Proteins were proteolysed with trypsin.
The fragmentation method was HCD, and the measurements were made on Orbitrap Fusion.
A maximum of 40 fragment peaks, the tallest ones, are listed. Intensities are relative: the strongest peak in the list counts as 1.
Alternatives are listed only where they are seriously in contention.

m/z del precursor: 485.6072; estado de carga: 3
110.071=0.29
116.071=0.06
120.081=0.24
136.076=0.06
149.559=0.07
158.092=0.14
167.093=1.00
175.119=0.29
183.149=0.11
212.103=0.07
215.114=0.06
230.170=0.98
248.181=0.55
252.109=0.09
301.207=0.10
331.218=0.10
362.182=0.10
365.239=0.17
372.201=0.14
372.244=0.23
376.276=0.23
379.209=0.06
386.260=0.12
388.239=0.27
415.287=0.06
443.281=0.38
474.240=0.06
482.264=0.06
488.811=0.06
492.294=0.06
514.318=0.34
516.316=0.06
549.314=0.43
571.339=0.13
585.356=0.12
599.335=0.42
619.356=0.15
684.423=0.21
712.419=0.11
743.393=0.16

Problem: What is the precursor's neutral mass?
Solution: 1453.800 Da [(m/z − 1.00728) × 3].

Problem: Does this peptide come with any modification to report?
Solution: Yes, it is modified: a TMT 6/10/11-plex tag on the N-terminus and carbamidomethylation on H6.

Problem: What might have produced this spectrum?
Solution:
1) (tmt)-TGPNLH(cam)GLFGR, 90%

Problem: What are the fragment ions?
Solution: 110.071 (immonium H), 120.081 (immonium F), 158.092 (y1-NH3), 175.119 (y1), 215.114 (y2-NH3), 230.170 (cleaved tag), 331.218 (b1), 362.182 (y3-NH3), 372.201 (y6^2), 379.209 (y3), 388.239 (b2), 482.264 (b7^2), 492.294 (y4), 549.314 (y5), 571.339 (a4), 599.335 (b4), 684.423 (a5), 712.419 (b5), 743.393 (y6)

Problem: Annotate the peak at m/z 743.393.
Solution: Ion: y6. m/z: 743.393. Corresponds to the last 6 residues (HGLFGR), charge 1+.